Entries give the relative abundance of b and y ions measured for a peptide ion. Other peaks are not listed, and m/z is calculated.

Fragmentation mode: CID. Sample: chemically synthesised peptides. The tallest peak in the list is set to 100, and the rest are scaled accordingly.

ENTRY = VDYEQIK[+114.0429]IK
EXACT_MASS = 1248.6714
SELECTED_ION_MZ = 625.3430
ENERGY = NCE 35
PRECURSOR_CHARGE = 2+
mass|Height %|annotation
215.103|4|b_2
260.197|10|y_2
372.242|1|y_5++
378.166|6|b_3
436.764|2|y_6++
502.335|55|y_3
507.209|10|b_4
518.295|100|y_7++
575.809|20|y_8++
615.419|32|y_4
635.267|6|b_5
743.477|40|y_5
748.351|24|b_6
872.520|23|y_6
990.489|12|b_7
1035.583|17|y_7
1103.573|21|b_8
1150.610|3|y_8

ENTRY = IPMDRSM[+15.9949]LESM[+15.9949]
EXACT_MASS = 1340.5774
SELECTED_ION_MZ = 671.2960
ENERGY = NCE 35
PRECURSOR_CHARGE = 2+
mass|Height %|annotation
211.144|1|b_2
253.085|18|y_2
382.128|3|y_3
424.194|1|b_7++
457.212|5|b_4
495.212|6|y_4
500.707|2|y_8++
545.257|8|b_9++
566.228|4|y_9++
588.773|8|b_10++
613.313|5|b_5
614.754|100|y_10++
642.247|1|y_5
700.345|2|b_6
729.279|2|y_6
847.380|14|b_7
885.380|5|y_7
960.464|17|b_8
1000.407|6|y_8
1089.507|31|b_9
1131.448|11|y_9
1176.539|10|b_10
1228.501|4|y_10

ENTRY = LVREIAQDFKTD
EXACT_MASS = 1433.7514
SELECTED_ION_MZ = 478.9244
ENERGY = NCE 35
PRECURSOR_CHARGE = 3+
mass|Height %|annotation
185.134|9|b_3++
213.160|6|b_2
235.092|6|y_2
249.655|1|b_4++
306.197|7|b_5++
313.145|7|y_5++
341.716|22|b_6++
363.187|9|y_3
369.261|8|b_3
377.174|45|y_6++
405.745|33|b_7++
412.693|14|y_7++
463.259|11|b_8++
469.235|3|y_8++
498.303|8|b_4
510.256|30|y_4
533.756|1|y_9++
536.793|3|b_9++
600.840|4|b_10++
611.388|73|b_5
625.283|100|y_5
651.364|20|b_11++
661.341|16|y_11++
682.425|47|b_6
753.341|29|y_6
810.483|4|b_7
824.378|5|y_7
925.510|1|b_8
1072.579|2|b_9

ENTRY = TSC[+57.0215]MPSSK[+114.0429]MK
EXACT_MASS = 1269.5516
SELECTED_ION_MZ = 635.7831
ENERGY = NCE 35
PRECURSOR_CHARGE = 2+
mass|Height %|annotation
349.118|12|b_3
396.208|2|y_6++
461.728|5|y_7++
480.158|8|b_4
520.291|2|y_3
541.743|35|y_8++
577.211|1|b_5
585.259|6|y_9++
607.323|4|y_4
694.355|3|y_5
791.408|100|y_6
922.448|16|y_7
993.413|2|b_8
1082.479|4|y_8
1124.453|4|b_9